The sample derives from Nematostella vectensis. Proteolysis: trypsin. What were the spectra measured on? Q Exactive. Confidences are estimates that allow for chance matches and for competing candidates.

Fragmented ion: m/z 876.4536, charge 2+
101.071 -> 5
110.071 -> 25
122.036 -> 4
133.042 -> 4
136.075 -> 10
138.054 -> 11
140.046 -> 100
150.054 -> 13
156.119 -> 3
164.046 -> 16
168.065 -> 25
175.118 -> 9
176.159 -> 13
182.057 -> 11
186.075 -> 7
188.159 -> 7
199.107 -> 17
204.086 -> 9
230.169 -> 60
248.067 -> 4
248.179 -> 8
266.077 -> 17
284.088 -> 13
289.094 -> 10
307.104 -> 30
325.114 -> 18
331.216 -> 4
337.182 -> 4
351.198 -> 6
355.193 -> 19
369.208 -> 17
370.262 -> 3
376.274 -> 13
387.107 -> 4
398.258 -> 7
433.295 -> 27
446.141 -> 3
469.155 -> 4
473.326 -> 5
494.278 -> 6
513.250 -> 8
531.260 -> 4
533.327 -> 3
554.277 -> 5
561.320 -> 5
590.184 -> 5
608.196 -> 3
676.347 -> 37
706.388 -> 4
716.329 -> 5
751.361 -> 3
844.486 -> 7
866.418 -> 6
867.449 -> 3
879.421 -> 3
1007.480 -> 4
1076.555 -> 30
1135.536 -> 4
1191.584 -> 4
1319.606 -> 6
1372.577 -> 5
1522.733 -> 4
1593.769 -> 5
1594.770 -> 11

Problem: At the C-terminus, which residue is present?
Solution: Residue: lysine (K).

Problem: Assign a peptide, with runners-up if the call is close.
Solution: [+229.1629]-PAYDPIC[+57.0215]GTDGK[+229.1629]
Confidence: 99%

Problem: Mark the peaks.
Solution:
| m/z | ion |
|---|---|
| 133.042 | C(cam) immonium |
| 136.075 | Y immonium |
| 230.169 | whole tag |
| 370.262 | a2 |
| 376.274 | y1 |
| 398.258 | b2 |
| 433.295 | y2 |
| 533.327 | a3 |
| 561.320 | b3 |
| 676.347 | b4 |
| 706.388 | y5 |
| 866.418 | y6 |
| 867.449 | precursor-H2O++ |
| 1076.555 | y8 |
| 1191.584 | y9 |
| 1319.606 | b10 |

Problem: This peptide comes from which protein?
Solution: Kazal-like domain-containing protein (NEMVEDRAFT_v1g107530, A7S7E2), residues 126 to 137.